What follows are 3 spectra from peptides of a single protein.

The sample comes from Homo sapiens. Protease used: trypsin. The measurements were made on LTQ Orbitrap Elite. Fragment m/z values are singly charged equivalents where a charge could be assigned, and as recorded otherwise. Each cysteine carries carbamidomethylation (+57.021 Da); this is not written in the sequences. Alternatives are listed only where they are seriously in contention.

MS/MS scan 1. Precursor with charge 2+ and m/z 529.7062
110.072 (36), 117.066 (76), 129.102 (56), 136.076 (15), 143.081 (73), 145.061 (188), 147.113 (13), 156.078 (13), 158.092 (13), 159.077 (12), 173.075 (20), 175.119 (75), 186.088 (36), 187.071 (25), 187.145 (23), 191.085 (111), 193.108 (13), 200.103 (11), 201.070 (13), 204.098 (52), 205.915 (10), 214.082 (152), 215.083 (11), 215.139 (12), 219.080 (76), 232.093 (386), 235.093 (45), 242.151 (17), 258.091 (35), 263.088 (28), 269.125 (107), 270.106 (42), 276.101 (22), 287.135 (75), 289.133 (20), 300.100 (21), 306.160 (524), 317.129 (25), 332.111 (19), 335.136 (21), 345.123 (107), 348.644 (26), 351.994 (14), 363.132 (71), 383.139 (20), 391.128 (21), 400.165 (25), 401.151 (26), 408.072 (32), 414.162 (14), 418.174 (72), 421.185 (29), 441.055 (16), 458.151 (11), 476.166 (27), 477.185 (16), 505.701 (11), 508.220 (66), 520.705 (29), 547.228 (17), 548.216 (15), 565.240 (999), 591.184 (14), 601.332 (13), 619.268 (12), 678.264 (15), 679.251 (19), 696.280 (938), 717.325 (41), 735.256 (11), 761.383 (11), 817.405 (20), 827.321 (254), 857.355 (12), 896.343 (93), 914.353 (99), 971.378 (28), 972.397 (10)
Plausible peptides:
1. SGSMMGSDMR	99%
Annotation:
mz,ion
565.24,y5
696.28,y6
306.16,y2
232.09,b3
827.32,y7
145.06,b2
214.08,b3-H2O
191.09,internal-SM-CO
345.12,b4-H2O
914.35,y8
896.34,y8-H2O
219.08,internal-SM
117.07,a2
175.12,y1
363.13,b4
508.22,y4
204.10,a3
235.09,internal-MM-CO
258.09,internal-GSM-H2O
520.71,precursor-H2O++
421.19,y3
971.38,y9
263.09,internal-MM
476.17,b5-H2O
348.64,y6++
276.10,internal-GSM
335.14,a4
391.13,internal-MGSD
289.13,y2-NH3
679.25,y6-NH3
547.23,y5-H2O
477.19,y9-H2O++
678.26,y6-H2O
548.22,y5-NH3
414.16,y7++
201.07,internal-SM-H2O
158.09,y1-NH3
215.08,b3-H2O isotope

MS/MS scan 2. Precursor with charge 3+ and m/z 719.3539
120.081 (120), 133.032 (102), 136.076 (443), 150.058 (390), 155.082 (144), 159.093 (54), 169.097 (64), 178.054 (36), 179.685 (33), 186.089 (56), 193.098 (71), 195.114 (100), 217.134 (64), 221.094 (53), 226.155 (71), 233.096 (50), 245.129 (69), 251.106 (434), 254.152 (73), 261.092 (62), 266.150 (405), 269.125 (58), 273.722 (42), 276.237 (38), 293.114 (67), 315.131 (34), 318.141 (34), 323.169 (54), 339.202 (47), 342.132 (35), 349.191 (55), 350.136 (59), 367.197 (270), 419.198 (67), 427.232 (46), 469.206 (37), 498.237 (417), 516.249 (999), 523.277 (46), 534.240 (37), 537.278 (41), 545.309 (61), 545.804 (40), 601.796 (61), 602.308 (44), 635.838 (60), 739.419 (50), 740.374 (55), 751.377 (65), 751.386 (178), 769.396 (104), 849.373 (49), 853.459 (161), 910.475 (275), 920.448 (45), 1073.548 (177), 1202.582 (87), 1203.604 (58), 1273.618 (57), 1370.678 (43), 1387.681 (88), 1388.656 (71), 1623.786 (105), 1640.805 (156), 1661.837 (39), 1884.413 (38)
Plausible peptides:
1. FPPLGGGGGIGYEANPGVPPATM	99%
Annotation:
mz,ion
516.25,y5
136.08,imm(Y)
251.11,y2
498.24,y5-H2O
266.15,internal-PPA
150.06,y1
910.48,b11
367.20,internal-PPAT
1073.55,b12
853.46,b10
1640.81,b18
155.08,internal-PG
120.08,imm(F)
1623.79,b18-NH3
769.40,y8
195.11,internal-PP
1387.68,b15
1202.58,b13
254.15,internal-PGV
193.10,internal-GY-CO
245.13,b2
419.20,y4
293.11,internal-YE
751.38,y8-H2O
169.10,internal-PA
217.13,a2
350.14,internal-GYE
269.13,internal-NPG
1273.62,b14
186.09,internal-AN
740.37,b9
221.09,internal-GY
233.10,y2-H2O
315.13,internal-EAN

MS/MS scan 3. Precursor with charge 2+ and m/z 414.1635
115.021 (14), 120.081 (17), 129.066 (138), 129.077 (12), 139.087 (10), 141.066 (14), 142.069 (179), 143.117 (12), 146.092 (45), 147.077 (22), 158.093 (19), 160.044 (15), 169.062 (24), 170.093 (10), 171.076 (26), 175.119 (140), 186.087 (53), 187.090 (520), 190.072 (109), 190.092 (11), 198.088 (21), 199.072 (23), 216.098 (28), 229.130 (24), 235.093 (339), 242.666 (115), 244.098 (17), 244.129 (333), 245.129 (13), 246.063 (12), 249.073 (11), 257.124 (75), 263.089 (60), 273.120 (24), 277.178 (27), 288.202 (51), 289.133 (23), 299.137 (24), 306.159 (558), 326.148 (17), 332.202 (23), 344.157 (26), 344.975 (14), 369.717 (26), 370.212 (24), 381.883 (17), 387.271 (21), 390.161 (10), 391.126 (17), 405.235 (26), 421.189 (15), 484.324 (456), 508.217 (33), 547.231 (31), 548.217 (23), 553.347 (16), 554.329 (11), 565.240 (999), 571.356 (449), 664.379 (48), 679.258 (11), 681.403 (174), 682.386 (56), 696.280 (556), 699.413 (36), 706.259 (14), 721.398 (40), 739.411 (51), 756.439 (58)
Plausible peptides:
1. MMGSDMR	99%
Annotation:
mz,ion
565.24,y5
306.16,y2
696.28,y6
235.09,a2
175.12,y1
263.09,b2
508.22,y4
547.23,y5-H2O
548.22,y5-NH3
289.13,y2-NH3
158.09,y1-NH3
391.13,internal-MGSD
421.19,y3
679.26,y6-NH3

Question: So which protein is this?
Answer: Splicing factor, proline- and glutamine-rich (SFPQ, P23246).

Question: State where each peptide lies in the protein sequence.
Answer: FPPLGGGGGIGYEANPGVPPATM (631-653), SGSMMGSDMR (654-663), MMGSDMR (657-663).

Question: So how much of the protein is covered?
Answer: Covered residues: 33/707 (5%).